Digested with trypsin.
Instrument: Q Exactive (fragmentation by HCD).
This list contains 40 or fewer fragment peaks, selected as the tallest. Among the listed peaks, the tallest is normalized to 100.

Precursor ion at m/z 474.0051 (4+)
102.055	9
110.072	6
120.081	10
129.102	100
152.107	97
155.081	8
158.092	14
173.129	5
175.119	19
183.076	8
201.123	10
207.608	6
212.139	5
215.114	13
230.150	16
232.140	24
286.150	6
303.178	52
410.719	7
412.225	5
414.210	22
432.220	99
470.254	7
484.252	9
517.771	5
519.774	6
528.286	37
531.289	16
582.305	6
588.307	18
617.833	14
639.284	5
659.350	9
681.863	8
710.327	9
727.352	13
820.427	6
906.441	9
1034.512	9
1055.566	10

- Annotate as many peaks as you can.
  y1: 175.119
y2: 232.140
y3: 303.178
y4: 432.220
y5: 531.289
y6: 588.307
y7: 659.350
b2: 201.123
b8: 820.427
b8^2: 410.719
b9^2: 484.252
b10^2: 519.774
b11^2: 617.833
b11^3: 412.225
b13^2: 681.863
y1-17: 158.092
y2-17: 215.114
y3-17: 286.150
y4-18: 414.210
y4-18^2: 207.608
y10-18: 1055.566
y10-18^2: 528.286
a2: 173.129
TK-18 internal: 212.139
TK internal: 230.150
PEAGHF internal: 639.284
imm E: 102.055
imm H: 110.072
imm F: 120.081

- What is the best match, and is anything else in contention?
  VTKPEAGHFAK(cr)AGVEAGR, 99%

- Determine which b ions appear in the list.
  b2, b8, b9, b10, b11 and b13.